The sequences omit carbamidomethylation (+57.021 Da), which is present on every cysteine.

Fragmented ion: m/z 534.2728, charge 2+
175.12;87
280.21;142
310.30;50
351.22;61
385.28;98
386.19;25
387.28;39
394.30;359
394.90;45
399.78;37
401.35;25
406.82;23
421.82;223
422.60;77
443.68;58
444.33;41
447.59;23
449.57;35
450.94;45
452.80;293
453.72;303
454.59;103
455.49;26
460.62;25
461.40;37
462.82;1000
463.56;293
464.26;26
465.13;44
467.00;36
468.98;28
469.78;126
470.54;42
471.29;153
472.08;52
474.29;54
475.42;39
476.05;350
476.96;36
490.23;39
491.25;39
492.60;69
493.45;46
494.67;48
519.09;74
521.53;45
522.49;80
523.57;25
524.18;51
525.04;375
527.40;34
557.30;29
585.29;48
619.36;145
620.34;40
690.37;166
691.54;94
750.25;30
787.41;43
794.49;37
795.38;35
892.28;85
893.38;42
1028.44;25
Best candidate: S(+79.97)LPAPHPIR (prob. 99%)
Formula: C45H75N14O14P | Error: -1.3 ppm | Bonds covered: 5 of 8 | Organism: Mus musculus | Observed mass: 1066.531 Da
What each peak is: y1 175.12 | b3-H3PO4 280.21 | b4-H3PO4 351.22 | y3 385.28 | y3 isotope 386.19 | y7^2 394.30 | prec-H2O^2 525.04 | b6-H3PO4 585.29 | y5 619.36 | y5 isotope 620.34 | y6 690.37 | y6 isotope 691.54 | y7 787.41 | b8 893.38

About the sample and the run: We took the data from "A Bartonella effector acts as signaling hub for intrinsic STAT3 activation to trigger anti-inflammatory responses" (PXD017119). The sample was taken from Mus musculus. Sample conditions: strain: JAWS II; extract: TiO2 phosphopeptide enrichment. For these measurements the instrument was LTQ Orbitrap Elite. The fragment scans are low resolution (about ±0.5 m/z).